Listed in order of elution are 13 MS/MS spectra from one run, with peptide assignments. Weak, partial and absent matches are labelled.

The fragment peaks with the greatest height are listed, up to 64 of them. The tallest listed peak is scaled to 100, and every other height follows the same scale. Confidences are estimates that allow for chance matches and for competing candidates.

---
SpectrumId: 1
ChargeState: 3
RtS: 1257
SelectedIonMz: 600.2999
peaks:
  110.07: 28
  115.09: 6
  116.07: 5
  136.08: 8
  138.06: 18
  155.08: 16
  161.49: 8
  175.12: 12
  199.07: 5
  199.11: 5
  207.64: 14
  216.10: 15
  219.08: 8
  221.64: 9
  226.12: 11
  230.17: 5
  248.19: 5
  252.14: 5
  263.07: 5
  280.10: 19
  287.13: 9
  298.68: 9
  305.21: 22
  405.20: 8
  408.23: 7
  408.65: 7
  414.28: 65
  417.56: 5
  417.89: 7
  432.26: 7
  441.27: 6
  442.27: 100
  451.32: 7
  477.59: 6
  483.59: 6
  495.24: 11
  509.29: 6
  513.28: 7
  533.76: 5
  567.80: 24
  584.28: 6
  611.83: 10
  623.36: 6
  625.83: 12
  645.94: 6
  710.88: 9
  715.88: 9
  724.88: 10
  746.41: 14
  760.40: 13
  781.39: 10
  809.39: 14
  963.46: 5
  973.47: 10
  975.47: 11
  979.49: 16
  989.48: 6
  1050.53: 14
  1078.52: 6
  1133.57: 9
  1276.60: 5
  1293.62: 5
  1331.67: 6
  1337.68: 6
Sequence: [+304.2071]-HPGASDRPQPTAM[+15.9949]N
Confidence: 45%
Could also be: another sequence or form 55%
Peak identities: 442.27 b1, 414.28 a1, 110.07 imm. H, 305.21 tag ion, 280.10 y2, 216.10 y2-CH4SO, 760.40 b12++, 625.83 b9++, 226.12 internal-PGA, 724.88 b11++, 298.68 b3++, 221.64 b1++, 287.13 y3-CH4SO, 715.88 b11-H2O++, 513.28 b7++, 584.28 internal-PGASDR, 263.07 y2-NH3, 1293.62 y13-CH4SO

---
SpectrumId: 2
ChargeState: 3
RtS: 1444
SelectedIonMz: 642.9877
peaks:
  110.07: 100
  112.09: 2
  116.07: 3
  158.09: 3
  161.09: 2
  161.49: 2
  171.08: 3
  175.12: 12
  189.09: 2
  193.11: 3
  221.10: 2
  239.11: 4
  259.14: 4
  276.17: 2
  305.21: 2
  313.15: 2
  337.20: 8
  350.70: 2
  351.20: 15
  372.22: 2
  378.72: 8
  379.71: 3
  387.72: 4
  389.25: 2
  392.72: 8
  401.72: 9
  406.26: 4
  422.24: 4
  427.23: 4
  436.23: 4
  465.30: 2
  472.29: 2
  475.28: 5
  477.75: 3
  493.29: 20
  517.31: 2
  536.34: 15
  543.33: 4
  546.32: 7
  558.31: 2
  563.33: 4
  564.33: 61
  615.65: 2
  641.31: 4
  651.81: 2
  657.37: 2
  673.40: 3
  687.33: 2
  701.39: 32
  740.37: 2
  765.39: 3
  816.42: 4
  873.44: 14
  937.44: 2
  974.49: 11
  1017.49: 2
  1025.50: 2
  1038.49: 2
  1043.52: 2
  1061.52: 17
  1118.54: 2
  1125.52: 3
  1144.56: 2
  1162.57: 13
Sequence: [+304.2071]-TSAHTSTGDGTAM[+15.9949]ITR
Confidence: 99%
Could also be: none
Peak identities: 110.07 imm. H, 564.33 b3, 701.39 b4, 493.29 b2, 1061.52 y11-CH4SO, 351.20 b4++, 536.34 a3, 873.44 y9-CH4SO, 1162.57 b9, 175.12 y1, 974.49 y10-CH4SO, 401.72 b5++, 392.72 b5-H2O++, 546.32 b3-H2O, 475.28 b2-H2O, 406.26 b1, 816.42 y8-CH4SO, 436.23 b6-H2O++, 543.33 y5-CH4SO, 239.11 internal-HT, 259.14 y2-NH3, 765.39 y7, 171.08 internal-TS-H2O, 158.09 y1-NH3, 673.40 a4, 1125.52 y11, 221.10 internal-HT-H2O, 389.25 y3, 1038.49 y10, 276.17 y2, 465.30 a2, 472.29 y4-CH4SO, 1144.56 b9-H2O, 937.44 y9, 651.81 b11-H2O++, 305.21 tag ion, 112.09 imm. R-NH3, 161.09 internal-TS-CO, 372.22 y3-NH3, 687.33 b12-H2O++, 189.09 internal-TS

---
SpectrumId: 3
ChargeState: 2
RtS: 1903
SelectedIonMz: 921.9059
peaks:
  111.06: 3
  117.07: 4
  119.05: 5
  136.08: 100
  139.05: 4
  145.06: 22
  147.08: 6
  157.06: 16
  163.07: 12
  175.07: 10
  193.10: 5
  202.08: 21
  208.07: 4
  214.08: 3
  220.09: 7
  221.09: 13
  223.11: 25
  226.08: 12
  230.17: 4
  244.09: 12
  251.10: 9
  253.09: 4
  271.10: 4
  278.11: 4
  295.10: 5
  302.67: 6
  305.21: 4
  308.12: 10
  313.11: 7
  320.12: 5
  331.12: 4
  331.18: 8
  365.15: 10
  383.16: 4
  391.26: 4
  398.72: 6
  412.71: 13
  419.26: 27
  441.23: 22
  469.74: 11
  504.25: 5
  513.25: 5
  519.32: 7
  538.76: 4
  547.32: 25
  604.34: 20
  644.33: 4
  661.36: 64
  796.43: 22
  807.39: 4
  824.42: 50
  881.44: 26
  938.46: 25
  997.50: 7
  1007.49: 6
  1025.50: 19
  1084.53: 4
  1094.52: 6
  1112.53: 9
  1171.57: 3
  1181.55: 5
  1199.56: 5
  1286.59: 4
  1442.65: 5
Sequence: [+304.2071]-NQGGYGGSSSSSSYGSG
Confidence: 99%
Could also be: none
Peak identities: 136.08 imm. Y, 661.36 b4, 824.42 b5, 419.26 b1, 881.44 b6, 938.46 b7, 547.32 b2, 223.11 internal-SY-CO, 796.43 a5, 145.06 y2-H2O, 202.08 y3-H2O, 604.34 b3, 1025.50 b8, 157.06 internal-SS-H2O, 221.09 internal-GY, 163.07 y2, 175.07 internal-SS, 308.12 internal-SYG, 365.15 y4-H2O, 251.10 internal-SY, 1112.53 b9, 997.50 a8, 519.32 a2, 220.09 y3, 1007.49 b8-H2O, 1094.52 b9-H2O, 147.08 internal-SS-CO, 1199.56 b10, 1442.65 b13-H2O, 193.10 internal-GY-CO, 1181.55 b10-H2O, 644.33 b4-NH3, 1084.53 a9, 383.16 y4, 305.21 tag ion, 1286.59 b11, 391.26 a1, 807.39 b5-NH3, 278.11 internal-GGY, 1171.57 a10

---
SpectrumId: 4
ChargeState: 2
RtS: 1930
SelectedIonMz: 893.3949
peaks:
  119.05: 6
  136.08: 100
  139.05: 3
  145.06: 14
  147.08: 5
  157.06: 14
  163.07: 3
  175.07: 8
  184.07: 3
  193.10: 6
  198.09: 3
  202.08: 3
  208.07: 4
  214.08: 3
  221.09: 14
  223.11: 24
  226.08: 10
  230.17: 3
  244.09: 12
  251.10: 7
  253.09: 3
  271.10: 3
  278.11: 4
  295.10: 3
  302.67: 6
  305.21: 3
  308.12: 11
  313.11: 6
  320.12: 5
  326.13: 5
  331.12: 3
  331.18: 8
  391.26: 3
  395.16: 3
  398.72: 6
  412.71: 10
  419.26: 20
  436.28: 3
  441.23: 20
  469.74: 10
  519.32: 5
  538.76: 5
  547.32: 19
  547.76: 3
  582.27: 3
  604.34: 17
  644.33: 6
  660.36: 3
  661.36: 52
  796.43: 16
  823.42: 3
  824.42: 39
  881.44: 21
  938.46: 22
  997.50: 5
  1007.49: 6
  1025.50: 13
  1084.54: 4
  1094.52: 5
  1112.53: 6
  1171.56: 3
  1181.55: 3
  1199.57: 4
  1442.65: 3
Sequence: [+304.2071]-NQGGYGGSSSSSSYGS
Confidence: 99%
Could also be: none
Peak identities: 136.08 imm. Y, 661.36 b4, 824.42 b5, 223.11 internal-SY-CO, 938.46 b7, 881.44 b6, 419.26 b1, 547.32 b2, 604.34 b3, 796.43 a5, 221.09 internal-GY, 145.06 y2-H2O, 157.06 internal-SS-H2O, 1025.50 b8, 308.12 y3-H2O, 175.07 internal-SS, 251.10 internal-SY, 1112.53 b9, 193.10 internal-GY-CO, 644.33 b4-NH3, 1007.49 b8-H2O, 326.13 y3, 147.08 internal-SS-CO, 997.50 a8, 519.32 a2, 1094.52 b9-H2O, 278.11 internal-GGY, 1084.54 a9, 1199.57 b10, 163.07 y2, 1181.55 b10-H2O, 1442.65 b13-H2O, 395.16 y4-H2O, 305.21 tag ion, 391.26 a1, 202.08 internal-GGS, 184.07 internal-GGS-H2O, 1171.56 a10

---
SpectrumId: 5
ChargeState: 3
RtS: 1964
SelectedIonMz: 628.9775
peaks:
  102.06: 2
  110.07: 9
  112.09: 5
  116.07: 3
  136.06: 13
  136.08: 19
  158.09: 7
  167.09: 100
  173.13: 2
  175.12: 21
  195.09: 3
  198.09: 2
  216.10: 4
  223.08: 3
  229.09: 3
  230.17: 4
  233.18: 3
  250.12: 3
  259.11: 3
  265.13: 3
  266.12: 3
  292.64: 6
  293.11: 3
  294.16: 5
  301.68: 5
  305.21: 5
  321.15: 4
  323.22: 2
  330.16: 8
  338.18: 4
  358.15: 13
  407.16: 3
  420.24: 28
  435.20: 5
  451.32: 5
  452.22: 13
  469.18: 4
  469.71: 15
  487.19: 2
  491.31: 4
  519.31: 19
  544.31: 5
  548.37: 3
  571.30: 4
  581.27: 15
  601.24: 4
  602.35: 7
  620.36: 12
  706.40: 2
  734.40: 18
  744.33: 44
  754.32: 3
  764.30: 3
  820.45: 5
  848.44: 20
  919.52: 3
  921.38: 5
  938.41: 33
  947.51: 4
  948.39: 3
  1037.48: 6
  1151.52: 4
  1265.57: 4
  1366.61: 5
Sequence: [+304.2071]-DVTNNVH[+57.0215]YENYR
Confidence: 90%
Could also be: none
Peak identities: 744.33 y5, 938.41 y6, 420.24 b1, 175.12 y1, 848.44 b5, 519.31 b2, 136.08 imm. Y, 734.40 b4, 581.27 y4, 469.71 y6++, 452.22 y3, 358.15 internal-H[+57.0215]Y, 620.36 b3, 110.07 imm. H, 330.16 internal-H[+57.0215]Y-CO, 602.35 b3-H2O, 158.09 y1-NH3, 1037.48 y7, 112.09 imm. R-NH3, 820.45 a5, 921.38 y6-NH3, 294.16 internal-VH[+57.0215], 305.21 tag ion, 1366.61 y10, 435.20 y3-NH3, 469.18 internal-H[+57.0215]YE-H2O, 1151.52 y8, 947.51 b6, 338.18 y2, 216.10 internal-TN, 571.30 b7++, 321.15 y2-NH3, 1265.57 y9, 601.24 internal-H[+57.0215]YEN, 491.31 a2, 229.09 internal-NN, 293.11 internal-YE, 407.16 internal-YEN, 919.52 a6, 102.06 imm. E, 487.19 internal-H[+57.0215]YE, 198.09 internal-TN-H2O, 706.40 a4

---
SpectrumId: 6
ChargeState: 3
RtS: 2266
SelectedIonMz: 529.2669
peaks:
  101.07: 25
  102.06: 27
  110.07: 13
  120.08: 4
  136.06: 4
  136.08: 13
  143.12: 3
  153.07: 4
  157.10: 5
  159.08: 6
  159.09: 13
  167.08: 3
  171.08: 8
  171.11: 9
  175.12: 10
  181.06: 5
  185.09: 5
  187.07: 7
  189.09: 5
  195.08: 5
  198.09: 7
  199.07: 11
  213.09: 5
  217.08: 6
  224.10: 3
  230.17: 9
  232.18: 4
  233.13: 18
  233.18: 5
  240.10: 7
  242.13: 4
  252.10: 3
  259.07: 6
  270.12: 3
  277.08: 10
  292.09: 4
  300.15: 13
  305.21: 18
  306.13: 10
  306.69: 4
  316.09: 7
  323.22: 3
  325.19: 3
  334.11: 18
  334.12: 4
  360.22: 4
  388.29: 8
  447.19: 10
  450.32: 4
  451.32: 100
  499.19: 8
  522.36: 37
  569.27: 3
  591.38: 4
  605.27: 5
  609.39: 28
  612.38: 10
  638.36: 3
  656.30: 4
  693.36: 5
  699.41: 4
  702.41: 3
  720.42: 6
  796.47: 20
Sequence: LGEM[+15.9949]WSEQSAK[+304.2071]
Confidence: 98%
Could also be: none
Peak identities: 451.32 y1, 522.36 y2, 609.39 y3, 102.06 imm. E, 101.07 imm. Q, 305.21 tag ion, 334.11 internal-GEM[+15.9949], 300.15 b3, 159.09 imm. W, 447.19 b4, 171.11 b2, 316.09 internal-GEM[+15.9949]-H2O, 720.42 y4-NH3, 591.38 y3-H2O, 360.22 y4-H2O++, 656.30 b6-CH4SO, 569.27 b5-CH4SO, 143.12 a2

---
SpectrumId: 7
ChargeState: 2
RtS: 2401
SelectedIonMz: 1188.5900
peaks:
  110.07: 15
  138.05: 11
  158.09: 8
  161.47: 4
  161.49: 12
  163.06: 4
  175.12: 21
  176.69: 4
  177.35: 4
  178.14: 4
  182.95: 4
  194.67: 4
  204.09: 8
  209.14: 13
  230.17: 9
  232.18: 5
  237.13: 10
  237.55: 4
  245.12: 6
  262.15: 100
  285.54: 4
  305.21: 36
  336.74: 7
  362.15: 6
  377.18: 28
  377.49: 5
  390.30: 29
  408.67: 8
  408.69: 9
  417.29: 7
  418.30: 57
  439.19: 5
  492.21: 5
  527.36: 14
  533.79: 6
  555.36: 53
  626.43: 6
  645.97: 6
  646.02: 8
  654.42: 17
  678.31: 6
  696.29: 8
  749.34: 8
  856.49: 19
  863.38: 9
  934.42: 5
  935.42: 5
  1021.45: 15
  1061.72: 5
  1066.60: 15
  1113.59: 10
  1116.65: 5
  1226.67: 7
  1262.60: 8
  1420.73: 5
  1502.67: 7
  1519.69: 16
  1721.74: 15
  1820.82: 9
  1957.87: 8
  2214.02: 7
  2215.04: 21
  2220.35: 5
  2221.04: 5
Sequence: [+304.2071]-IHVSDQELQSANASVDDSR at M+1
Confidence: 99%
Could also be: none
Peak identities: 262.15 y2, 418.30 b1, 555.36 b2, 305.21 tag ion, 390.30 a1, 377.18 y3, 175.12 y1, 856.49 b5, 654.42 b3, 1519.69 y14, 1721.74 y16, 1021.45 y10, 110.07 imm. H, 527.36 a2, 209.14 internal-HV-CO, 237.13 internal-HV, 1113.59 b7, 1820.82 y17, 863.38 y8, 1957.87 y18, 1262.60 y12, 749.34 y7, 158.09 y1-NH3, 1502.67 y14-NH3, 1226.67 b8, 626.43 a3, 245.12 y2-NH3, 678.31 y6, 439.19 internal-HVSD, 935.42 y9 isotope, 492.21 y4, 934.42 y9

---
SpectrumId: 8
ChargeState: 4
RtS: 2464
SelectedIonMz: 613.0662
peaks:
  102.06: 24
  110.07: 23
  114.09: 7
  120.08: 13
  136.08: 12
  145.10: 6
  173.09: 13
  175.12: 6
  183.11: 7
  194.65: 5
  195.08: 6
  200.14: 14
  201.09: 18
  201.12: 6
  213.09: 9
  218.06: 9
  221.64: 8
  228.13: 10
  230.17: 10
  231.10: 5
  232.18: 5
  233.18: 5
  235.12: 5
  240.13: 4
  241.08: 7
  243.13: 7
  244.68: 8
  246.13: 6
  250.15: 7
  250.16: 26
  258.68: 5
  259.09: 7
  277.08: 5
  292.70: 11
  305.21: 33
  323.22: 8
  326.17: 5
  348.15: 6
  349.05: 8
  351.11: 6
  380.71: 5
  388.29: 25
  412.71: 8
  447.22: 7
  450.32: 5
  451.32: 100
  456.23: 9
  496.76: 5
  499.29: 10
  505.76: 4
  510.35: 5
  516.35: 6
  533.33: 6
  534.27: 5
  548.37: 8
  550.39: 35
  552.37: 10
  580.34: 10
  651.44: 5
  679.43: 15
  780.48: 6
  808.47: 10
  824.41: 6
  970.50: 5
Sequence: K[+304.2071]M[+15.9949]EDSVGC[+57.0215]LETAEEVK[+304.2071]
Confidence: 50%
Could also be: [+304.2071]-KM[+15.9949]EDSVGC[+57.0215]LETAEEVK[+304.2071] 50%
These differ only in where the modification sits.
Peak identities for the first candidate: 451.32 y1, 550.39 y2, 305.21 tag ion, 102.06 imm. E, 679.43 y3, 808.47 y4, 580.34 b2, 456.23 b5++, 412.71 b4++, 447.22 b5-H2O++, 824.41 b4, 516.35 b2-CH4SO, 496.76 b6-H2O++, 534.27 b7++, 505.76 b6++

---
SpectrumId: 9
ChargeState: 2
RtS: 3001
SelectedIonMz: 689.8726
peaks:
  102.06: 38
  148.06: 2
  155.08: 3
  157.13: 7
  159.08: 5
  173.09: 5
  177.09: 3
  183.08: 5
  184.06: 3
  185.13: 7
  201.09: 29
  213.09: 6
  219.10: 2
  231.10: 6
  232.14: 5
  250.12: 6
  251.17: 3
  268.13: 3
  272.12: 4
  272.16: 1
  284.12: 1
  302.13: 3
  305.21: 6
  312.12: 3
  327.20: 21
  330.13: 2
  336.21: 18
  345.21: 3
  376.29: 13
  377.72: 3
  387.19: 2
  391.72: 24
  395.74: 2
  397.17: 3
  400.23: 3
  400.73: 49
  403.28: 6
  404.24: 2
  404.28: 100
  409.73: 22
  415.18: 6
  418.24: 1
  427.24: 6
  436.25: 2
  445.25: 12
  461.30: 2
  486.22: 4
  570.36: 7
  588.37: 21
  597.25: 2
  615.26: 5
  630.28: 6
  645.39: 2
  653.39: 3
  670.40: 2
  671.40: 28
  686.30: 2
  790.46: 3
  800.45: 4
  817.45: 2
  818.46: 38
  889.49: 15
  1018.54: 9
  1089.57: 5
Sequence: [+304.2071]-VPSTEAEALAS
Confidence: 99%
Could also be: none
Peak identities: 404.28 b1, 102.06 imm. E, 818.46 b5, 201.09 internal-EA, 671.40 b4-H2O, 588.37 b3, 889.49 b6, 376.29 a1, 1018.54 b7, 185.13 internal-AL, 570.36 b3-H2O, 157.13 internal-AL-CO, 415.18 internal-PSTE, 231.10 internal-TE, 305.21 tag ion, 213.09 internal-TE-H2O, 615.26 internal-PSTEAE, 1089.57 b8, 173.09 internal-EA-CO, 159.08 y2-H2O, 183.08 internal-EA-H2O, 800.45 b5-H2O, 272.12 internal-AEA, 486.22 internal-PSTEA, 177.09 y2, 312.12 internal-EAE-H2O, 790.46 a5, 302.13 internal-TEA, 330.13 internal-EAE, 272.16 y3-H2O, 284.12 internal-TEA-H2O

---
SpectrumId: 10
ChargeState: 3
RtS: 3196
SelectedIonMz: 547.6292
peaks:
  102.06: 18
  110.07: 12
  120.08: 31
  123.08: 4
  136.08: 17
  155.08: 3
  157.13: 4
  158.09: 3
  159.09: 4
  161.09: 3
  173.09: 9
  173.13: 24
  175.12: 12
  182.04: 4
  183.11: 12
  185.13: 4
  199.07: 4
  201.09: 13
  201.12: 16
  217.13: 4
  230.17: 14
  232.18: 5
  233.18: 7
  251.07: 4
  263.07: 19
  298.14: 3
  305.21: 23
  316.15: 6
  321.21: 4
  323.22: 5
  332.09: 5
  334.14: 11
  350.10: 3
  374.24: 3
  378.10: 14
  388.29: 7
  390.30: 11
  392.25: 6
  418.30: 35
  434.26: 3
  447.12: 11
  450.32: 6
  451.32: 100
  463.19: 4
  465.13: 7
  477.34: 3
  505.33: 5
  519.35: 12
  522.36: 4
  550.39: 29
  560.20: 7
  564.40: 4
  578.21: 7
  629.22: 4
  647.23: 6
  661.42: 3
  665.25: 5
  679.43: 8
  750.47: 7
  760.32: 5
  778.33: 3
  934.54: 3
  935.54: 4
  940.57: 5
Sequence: SLDM[+15.9949]DSIIAEVK[+304.2071]
Confidence: 99%
Could also be: none
Peak identities: 451.32 y1, 550.39 y2, 173.13 a2, 305.21 tag ion, 102.06 imm. E, 201.12 b2, 378.10 internal-DM[+15.9949]D, 183.11 b2-H2O, 679.43 y3, 465.13 internal-DM[+15.9949]DS, 578.21 b5, 560.20 b5-H2O, 750.47 y4, 647.23 b6-H2O, 316.15 b3, 760.32 b7-H2O, 332.09 internal-M[+15.9949]DS-H2O, 665.25 b6, 463.19 b4, 778.33 b7, 661.42 y3-H2O, 350.10 internal-M[+15.9949]DS, 298.14 b3-H2O

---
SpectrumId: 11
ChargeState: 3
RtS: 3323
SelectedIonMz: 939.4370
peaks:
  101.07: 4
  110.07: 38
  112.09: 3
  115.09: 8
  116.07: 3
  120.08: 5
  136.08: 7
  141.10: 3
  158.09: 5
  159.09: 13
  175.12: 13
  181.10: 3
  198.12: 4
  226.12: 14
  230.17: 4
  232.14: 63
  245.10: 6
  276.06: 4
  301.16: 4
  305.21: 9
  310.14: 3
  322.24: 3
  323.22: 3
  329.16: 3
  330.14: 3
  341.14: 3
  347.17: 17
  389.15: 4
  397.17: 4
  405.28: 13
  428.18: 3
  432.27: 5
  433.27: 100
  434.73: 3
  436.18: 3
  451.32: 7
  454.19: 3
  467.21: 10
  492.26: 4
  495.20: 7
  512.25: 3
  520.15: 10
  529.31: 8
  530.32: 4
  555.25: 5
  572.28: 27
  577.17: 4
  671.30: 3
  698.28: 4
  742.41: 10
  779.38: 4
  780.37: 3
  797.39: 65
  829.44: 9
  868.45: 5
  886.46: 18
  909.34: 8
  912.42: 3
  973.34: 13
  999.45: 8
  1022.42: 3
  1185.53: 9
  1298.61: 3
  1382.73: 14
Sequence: [+304.2071]-QPPDSGPM[+15.9949]C[+57.0215]DLLWSDPQPQN[+0.9840]GR
Confidence: 99%
Could also be: none
Peak identities: 433.27 b1, 797.39 y7, 232.14 y2, 572.28 y5, 886.46 b6, 347.17 y3, 226.12 internal-PQ, 159.09 imm. W, 405.28 a1, 175.12 y1, 520.15 internal-PM[+15.9949]C[+57.0215]D, 742.41 b4, 1185.53 y10, 305.21 tag ion, 829.44 b5, 999.45 y9, 245.10 internal-PM[+15.9949], 555.25 y5-NH3, 868.45 b6-H2O, 158.09 y1-NH3, 389.15 internal-C[+57.0215]DL, 530.32 b2, 276.06 internal-C[+57.0215]D, 198.12 internal-PQ-CO, 101.07 imm. Q, 397.17 internal-PPDS, 310.14 internal-PPD, 454.19 internal-PPDSG, 329.16 y3-H2O, 330.14 y3-NH3, 341.14 internal-DPQ, 912.42 y8, 428.18 internal-SDPQ, 112.09 imm. R-NH3, 1298.61 y11, 780.37 y7-NH3

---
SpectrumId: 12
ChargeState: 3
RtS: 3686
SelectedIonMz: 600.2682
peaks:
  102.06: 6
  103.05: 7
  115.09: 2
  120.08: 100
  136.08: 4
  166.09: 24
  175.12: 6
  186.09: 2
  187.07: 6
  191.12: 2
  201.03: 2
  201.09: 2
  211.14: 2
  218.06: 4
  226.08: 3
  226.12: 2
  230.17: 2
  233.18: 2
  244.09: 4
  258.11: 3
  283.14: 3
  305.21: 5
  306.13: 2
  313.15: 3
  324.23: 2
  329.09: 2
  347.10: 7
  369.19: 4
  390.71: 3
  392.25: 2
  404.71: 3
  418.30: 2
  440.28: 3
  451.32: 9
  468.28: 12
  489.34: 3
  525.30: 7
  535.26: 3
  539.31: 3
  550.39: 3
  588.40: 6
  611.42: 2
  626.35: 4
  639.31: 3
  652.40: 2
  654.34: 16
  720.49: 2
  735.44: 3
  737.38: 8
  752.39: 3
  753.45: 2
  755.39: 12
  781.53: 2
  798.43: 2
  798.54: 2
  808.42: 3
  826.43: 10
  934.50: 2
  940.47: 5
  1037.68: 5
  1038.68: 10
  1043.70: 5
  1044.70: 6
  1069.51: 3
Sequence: [+304.2071]-YGETANEC[+57.0215]GEAFF
Confidence: 99%
Could also be: none
Peak identities: 120.08 imm. F, 166.09 y1, 654.34 b3, 755.39 b4, 468.28 b1, 826.43 b5, 737.38 b4-H2O, 525.30 b2, 347.10 internal-EC[+57.0215]G, 102.06 imm. E, 187.07 internal-GE, 305.21 tag ion, 940.47 b6, 218.06 internal-C[+57.0215]G, 244.09 internal-NE, 136.08 imm. Y, 626.35 a3, 808.42 b5-H2O, 1069.51 b7, 313.15 y2, 226.08 internal-NE-H2O, 258.11 internal-GEA, 440.28 a1, 186.09 internal-AN, 329.09 internal-EC[+57.0215]G-H2O, 201.09 internal-EA, 798.43 a5

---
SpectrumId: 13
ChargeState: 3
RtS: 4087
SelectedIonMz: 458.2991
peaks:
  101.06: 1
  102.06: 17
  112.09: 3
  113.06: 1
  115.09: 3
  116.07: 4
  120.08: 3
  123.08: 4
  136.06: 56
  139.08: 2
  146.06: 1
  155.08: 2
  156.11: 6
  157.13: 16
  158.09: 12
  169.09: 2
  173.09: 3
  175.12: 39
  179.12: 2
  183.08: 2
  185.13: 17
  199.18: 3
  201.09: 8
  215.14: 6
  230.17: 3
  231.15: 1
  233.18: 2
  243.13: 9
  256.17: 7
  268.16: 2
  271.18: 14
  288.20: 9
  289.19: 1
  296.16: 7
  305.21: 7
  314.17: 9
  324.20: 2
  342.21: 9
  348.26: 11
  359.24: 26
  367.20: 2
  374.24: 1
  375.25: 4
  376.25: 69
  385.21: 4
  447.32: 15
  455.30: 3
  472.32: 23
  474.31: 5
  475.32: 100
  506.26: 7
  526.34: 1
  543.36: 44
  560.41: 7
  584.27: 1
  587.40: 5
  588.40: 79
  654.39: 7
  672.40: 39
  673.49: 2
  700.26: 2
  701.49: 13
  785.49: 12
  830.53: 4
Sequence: [+304.2071]-AVLLEALALR
Confidence: 99%
Could also be: none
Peak identities: 475.32 b2, 588.40 b3, 376.25 b1, 543.36 y5, 672.40 y6, 175.12 y1, 359.24 y3, 472.32 y4, 102.06 imm. E, 185.13 internal-AL, 157.13 internal-AL-CO, 447.32 a2, 271.18 y2-NH3, 701.49 b4, 158.09 y1-NH3, 785.49 y7, 348.26 a1, 314.17 internal-LEA, 288.20 y2, 342.21 y3-NH3, 243.13 internal-LE, 201.09 internal-EA, 560.41 a3, 256.17 internal-ALA, 654.39 y6-H2O, 305.21 tag ion, 296.16 internal-LEA-H2O, 215.14 internal-LE-CO, 830.53 b5, 385.21 internal-EALA, 173.09 internal-EA-CO, 455.30 y4-NH3, 112.09 imm. R-NH3, 183.08 internal-EA-H2O, 673.49 a4, 526.34 y5-NH3

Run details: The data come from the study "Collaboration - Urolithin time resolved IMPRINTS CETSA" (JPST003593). The sample was prepared from Homo sapiens. HEK293 cells treated, heat-challenged (IMPRINTS-CETSA), soluble proteins digested, TMT16-labelled, pooled and fractionated offline; fractions analysed by LC-MS/MS on a Q Exactive. The proteins had been digested by trypsin. Acquired on Q Exactive with HCD.